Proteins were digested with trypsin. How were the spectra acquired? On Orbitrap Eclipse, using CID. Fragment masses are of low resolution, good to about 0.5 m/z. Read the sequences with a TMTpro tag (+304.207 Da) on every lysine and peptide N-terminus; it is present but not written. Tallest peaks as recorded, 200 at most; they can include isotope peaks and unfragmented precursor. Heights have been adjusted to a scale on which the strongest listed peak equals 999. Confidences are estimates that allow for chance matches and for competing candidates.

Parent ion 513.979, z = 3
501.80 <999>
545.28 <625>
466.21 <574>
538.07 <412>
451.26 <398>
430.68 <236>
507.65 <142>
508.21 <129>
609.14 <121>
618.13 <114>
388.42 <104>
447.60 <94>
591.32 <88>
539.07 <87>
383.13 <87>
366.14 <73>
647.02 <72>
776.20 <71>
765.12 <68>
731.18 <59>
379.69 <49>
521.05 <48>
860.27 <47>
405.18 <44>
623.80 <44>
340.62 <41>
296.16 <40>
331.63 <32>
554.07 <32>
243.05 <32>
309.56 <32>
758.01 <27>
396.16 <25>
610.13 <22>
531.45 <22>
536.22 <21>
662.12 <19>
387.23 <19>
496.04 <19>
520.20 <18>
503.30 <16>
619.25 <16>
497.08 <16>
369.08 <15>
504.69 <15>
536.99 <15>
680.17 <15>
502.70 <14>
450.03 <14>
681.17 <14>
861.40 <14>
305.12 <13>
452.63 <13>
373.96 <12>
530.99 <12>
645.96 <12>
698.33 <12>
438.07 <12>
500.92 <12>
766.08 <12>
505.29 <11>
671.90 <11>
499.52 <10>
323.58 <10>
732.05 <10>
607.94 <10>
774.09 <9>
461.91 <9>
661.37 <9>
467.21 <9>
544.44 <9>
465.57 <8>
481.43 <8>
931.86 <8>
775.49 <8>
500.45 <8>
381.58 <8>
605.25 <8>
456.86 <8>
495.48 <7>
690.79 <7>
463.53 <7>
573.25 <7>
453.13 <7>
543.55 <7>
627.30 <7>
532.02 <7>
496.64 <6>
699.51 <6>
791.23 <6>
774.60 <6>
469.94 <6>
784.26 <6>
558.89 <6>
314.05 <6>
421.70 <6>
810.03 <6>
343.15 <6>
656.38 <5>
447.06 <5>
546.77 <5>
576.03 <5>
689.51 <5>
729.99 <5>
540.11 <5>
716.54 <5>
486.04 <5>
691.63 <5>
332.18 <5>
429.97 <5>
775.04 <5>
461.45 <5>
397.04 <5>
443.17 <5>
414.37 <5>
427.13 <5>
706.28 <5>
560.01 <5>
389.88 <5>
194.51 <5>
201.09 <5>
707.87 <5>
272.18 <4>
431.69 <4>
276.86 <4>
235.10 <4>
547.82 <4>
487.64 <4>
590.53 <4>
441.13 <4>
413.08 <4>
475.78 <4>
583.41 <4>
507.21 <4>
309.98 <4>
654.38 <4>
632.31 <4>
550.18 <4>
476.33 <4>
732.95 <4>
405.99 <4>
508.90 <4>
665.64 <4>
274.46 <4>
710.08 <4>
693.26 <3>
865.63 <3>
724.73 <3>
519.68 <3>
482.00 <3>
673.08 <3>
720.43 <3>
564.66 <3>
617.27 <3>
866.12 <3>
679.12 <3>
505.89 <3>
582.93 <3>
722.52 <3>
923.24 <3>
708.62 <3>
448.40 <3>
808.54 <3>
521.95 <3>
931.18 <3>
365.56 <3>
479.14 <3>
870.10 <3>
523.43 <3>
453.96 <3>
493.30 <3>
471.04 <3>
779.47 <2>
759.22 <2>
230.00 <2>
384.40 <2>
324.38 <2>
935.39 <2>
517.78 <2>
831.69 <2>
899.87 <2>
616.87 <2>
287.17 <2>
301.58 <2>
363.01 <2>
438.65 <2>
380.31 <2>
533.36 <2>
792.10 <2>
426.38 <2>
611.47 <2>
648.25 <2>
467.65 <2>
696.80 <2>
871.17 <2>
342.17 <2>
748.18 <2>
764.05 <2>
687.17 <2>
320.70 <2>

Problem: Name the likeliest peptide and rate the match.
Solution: EAIIEAASK 99%

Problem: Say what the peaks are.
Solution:
331.63,y4-H2O++
340.62,y4++
366.14,b4++
396.16,y5-H2O++
405.18,y5++
430.68,b5++
451.26,y1
466.21,b6++
501.80,b7++
508.21,precursor-H2O+++
521.05,y2-NH3
521.95,y2-NH3 isotope
536.22,b8-H2O++
538.07,y2
539.07,y2 isotope
545.28,b8++
591.32,y3-H2O
609.14,y3
610.13,y3 isotope
618.13,b3
619.25,b3 isotope
731.18,b4
732.05,b4 isotope
860.27,b5
861.40,b5 isotope

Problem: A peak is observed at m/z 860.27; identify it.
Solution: m/z 860.27 is identified as b5, representing the first 5 residues (EAIIE), charge 1+.

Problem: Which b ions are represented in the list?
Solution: b3, b4, b5, b6, b7 and b8.

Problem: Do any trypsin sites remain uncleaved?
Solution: There are none.